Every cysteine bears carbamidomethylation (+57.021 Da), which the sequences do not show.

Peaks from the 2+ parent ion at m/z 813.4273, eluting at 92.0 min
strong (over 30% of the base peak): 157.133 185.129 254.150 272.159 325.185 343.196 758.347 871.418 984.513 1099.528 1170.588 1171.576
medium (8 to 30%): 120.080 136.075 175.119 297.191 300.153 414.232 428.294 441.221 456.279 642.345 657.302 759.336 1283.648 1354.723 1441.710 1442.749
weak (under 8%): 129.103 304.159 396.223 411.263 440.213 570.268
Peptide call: ALSAIADLLTSEHER
Match probability: 99%
PTMs: none | Elemental formula: C69H116N20O25 | Calculated monoisotopic mass: 1624.8420 Da | Intensity explained: 82% | Bond coverage: 13 of 14
Fragment ions: 157.133: a2, 175.119: y1, 185.129: b2, 254.150: b3-H2O, 272.159: b3, 300.153: internal IAD, 304.159: y2, 325.185: b4-H2O, 343.196: b4, 441.221: y3, 456.279: b5, 570.268: y4, 642.345: b7, 657.302: y5, 758.347: y6, 871.418: y7, 984.513: y8, 1099.528: y9, 1170.588: y10, 1283.648: y11, 1441.710: y13

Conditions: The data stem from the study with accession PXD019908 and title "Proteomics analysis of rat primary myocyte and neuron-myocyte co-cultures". Biological source: Rattus norvegicus. Conditions of this sample: material: neonatal cardiomyocyte and sympathetic neuron co-culture cells; treatment: co-culture with sympathetic stellate neurons. Cleaved with trypsin. MS/MS acquired on Q Exactive.